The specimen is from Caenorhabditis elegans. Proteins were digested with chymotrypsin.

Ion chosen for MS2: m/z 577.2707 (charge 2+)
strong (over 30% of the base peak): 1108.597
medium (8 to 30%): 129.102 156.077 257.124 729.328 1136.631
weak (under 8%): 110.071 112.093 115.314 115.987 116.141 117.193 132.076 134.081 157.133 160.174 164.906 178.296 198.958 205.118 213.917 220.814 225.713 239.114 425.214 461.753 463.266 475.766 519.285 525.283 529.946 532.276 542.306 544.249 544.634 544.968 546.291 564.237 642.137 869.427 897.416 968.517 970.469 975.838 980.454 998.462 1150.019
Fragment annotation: y1 +H 156.08, y2 +T 257.12, y4 +PA 425.21, b5 544.25, b7 +AN 729.33, b9 +PA 897.42, b10 +T 998.46, y2-H2O 239.11, b10-H2O 980.45, a9 869.43, a10 970.47, imm H 110.07
Ranking:
1) TGRNDANPATH - high
Elemental formula: C45H72N18O18
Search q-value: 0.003
From protein: Probable aconitate hydratase, mitochondrial (aco-2, P34455)
Protein positions: 474-484
Taxon: Caenorhabditis elegans
Observed mass: 1152.527 Da